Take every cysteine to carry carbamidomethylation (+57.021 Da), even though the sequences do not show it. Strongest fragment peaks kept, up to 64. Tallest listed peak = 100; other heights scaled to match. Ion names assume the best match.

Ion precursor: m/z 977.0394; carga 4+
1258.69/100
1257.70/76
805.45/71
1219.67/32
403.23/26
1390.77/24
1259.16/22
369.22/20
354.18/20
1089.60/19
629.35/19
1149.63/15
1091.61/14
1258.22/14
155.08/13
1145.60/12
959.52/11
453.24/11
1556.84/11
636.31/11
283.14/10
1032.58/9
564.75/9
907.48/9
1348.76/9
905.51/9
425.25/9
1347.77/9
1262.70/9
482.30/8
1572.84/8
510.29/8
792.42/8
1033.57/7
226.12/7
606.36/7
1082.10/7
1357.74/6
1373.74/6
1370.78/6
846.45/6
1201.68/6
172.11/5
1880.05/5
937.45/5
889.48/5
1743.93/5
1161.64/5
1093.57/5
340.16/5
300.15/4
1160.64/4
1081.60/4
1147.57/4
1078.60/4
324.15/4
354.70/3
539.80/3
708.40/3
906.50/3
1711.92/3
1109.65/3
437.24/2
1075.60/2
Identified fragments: y3 +PPR = 369.22 | y4 +L = 482.30 | y6 +PE = 708.40 | y6++ = 354.70 | y7 +P = 805.45 | y7++ = 403.23 | y10 +GGL = 1032.58 | y11 +G = 1089.60 | y12 +A = 1160.64 | y13 +P = 1257.70 | y13++ = 629.35 | y14 +L = 1370.78 | y16 +GE = 1556.84 | y19 +PLL = 1880.05 | y22++ +PAN = 1081.60 | b1 +[Carbamyl]-K = 172.11 | b11 = 1078.60 | b11++ = 539.80 | b12 +A = 1149.63 | b13 +L = 1262.70 | b14 +Q = 1390.77 | b18 = 1743.93 | b3-NH3++ = 155.08 | b14-NH3 = 1373.74 | b26-H2O++ = 1259.16 | internal QP = 226.12 | internal QPG = 283.14 | internal LGE = 300.15 | internal PPE = 324.15 | internal PAGGG = 340.16 | internal QPGA = 354.18 | internal LPPE = 437.24 | internal PAGGGL = 453.24 | internal PLLGE = 510.29 | internal PANPLL = 606.36 | y22++ isotope = 1082.10 | y12 isotope = 1161.64 | y13 isotope = 1258.69
Rank 1: [Carbamyl]-KPGILGDSPLGALQPGAQPANPLLGELPAGGGLPPELPPR (confidence 90%)
Molecular formula: C176H286N48O52
Mass error: +1.9 ppm
Share of listed intensity explained: 73%
From protein: Ribonucleoprotein PTB-binding 1 (RAVER1, Q8IY67)
Protein's organism: Homo sapiens
Observed mass: 3904.128 Da

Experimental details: The biological material was derived from Homo sapiens. Recorded for this sample: strain: NB4; material: cells; medium: RPMI-1640; method: label-free nanoLC-MS/MS, Q Exactive, Top10 HCD. Proteins were cut into peptides with trypsin. Tandem mass spectra were obtained by HCD.